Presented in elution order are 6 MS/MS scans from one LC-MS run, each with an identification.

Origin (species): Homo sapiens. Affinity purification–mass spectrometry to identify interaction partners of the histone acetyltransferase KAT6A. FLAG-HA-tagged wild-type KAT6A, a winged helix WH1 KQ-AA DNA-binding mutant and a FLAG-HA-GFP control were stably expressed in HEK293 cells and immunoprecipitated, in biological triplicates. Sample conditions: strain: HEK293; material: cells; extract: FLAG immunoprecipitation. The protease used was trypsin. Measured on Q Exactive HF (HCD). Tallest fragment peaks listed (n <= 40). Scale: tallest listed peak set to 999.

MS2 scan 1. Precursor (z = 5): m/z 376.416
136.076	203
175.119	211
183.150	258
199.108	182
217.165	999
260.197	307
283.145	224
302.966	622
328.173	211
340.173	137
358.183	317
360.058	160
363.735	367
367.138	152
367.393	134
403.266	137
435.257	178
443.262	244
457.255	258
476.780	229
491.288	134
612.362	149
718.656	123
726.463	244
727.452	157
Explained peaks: 175.119: y1, 726.463: y6, 363.735: y6^2, 476.780: y8^2, 612.362: y11^2, 358.183: b3, 457.255: b4, 328.173: b6^2, 340.173: b3-18
First choice: RNSVTPLASPEPTKKPR, probability 0.90
Calculated mass: 1877.0483 Da
Share of listed intensity explained: 34%

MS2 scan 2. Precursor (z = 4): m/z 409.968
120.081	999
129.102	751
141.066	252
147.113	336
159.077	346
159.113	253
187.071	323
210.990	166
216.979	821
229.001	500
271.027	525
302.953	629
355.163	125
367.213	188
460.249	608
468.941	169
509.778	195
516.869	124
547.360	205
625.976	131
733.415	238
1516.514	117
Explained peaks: 147.113: y1, 547.360: y5, 733.415: y7, 367.213: y7^2, 460.249: y9^2, 509.778: y10^2, 129.102: y1-18, 159.113: a2, 120.081: imm(F)
First choice: VSVGEFVGEGEGKSKK, probability 0.90
Calculated mass: 1635.8468 Da
Share of listed intensity explained: 47%

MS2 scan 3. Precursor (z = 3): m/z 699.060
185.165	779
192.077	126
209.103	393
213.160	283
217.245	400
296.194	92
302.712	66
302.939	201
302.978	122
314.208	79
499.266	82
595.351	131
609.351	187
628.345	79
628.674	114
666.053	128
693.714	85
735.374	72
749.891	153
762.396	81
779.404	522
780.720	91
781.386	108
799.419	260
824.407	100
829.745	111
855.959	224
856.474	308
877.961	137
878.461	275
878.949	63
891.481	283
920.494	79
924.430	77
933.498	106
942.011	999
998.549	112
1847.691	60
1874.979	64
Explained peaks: 779.404: y6, 878.461: y7, 749.891: y12^2, 799.419: y13^2, 855.959: y14^2, 891.481: y15^2, 942.011: y16^2, 628.345: y16^3, 998.549: y17^2, 213.160: b2, 314.208: b3, 609.351: b11^2, 499.266: y8-18^2, 933.498: y16-17^2, 296.194: b3-18, 185.165: a2, 628.674: y16^3 iso1
First choice: VITALVERTPHVPYRESK, probability 0.90
Calculated mass: 2094.1586 Da
Share of listed intensity explained: 61%

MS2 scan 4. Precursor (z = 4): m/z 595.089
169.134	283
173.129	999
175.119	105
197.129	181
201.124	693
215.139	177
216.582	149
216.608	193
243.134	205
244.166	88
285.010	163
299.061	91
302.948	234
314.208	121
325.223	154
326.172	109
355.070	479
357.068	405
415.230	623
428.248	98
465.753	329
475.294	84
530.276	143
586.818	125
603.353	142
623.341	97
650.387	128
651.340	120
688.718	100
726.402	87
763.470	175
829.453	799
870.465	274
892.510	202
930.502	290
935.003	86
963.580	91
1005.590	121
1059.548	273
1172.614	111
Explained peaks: 175.119: y1, 475.294: y4, 603.353: y5, 829.453: y7, 415.230: y7^2, 930.502: y8, 465.753: y8^2, 1059.548: y9, 530.276: y9^2, 586.818: y10^2, 651.340: y11^2, 870.465: y15^2, 623.341: y16^3, 688.718: y18^3, 201.124: b2, 314.208: b3, 963.580: b9, 173.129: a2, 169.134: int PV-28, 197.129: int PV, 215.139: int EI-28, 243.134: int EI, 325.223: int PVK, 326.172: int PVE, 650.387: int PVKPVE
First choice: SLLPVKPVEIEIETPEQAKTR, probability 0.99
Calculated mass: 2376.3264 Da
Share of listed intensity explained: 71%

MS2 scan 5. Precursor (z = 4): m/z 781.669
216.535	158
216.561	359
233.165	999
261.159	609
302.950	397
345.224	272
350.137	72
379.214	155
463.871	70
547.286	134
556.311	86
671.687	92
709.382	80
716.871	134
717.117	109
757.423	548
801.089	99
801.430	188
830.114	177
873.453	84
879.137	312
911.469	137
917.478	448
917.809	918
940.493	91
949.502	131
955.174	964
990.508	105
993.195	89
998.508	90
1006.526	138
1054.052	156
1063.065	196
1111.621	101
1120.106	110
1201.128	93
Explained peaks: 345.224: y3, 547.286: y5, 757.423: y7, 379.214: y7^2, 1111.621: y10, 556.311: y10^2, 1006.526: y19^2, 1063.065: y20^2, 801.089: y22^3, 830.114: y23^3, 879.137: y24^3, 917.478: y25^3, 955.174: y26^3, 261.159: b2, 671.687: b18^3, 998.508: b18-17^2, 233.165: a2, 350.137: int DFS, 801.430: y22^3 iso1, 917.809: y25^3 iso1
First choice: FLIDFSYLLSKREGQAGSPEKPLSDLGR, probability 0.90
Calculated mass: 3122.6400 Da
Share of listed intensity explained: 74%

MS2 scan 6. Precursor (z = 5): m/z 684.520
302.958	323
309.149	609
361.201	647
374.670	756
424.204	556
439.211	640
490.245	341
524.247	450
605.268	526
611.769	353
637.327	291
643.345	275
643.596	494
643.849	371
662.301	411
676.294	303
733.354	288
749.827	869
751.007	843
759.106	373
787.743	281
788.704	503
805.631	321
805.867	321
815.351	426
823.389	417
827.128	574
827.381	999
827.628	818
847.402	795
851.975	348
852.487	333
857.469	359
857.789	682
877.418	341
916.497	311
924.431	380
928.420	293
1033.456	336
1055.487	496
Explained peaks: 361.201: y2, 490.245: y3, 605.268: y4, 733.354: y5, 877.418: y7, 439.211: y7^2, 611.769: y10^2, 676.294: y11^2, 749.827: y12^2, 815.351: y13^2, 1033.456: y17^2, 751.007: y19^3, 788.704: y20^3, 524.247: b5, 637.327: b6, 823.389: b8, 924.431: b9, 1055.487: b10
First choice: ISDAHLADTMIGKAVEHMFETEDGSKDEWR, probability 0.99
Calculated mass: 3417.5606 Da
Share of listed intensity explained: 44%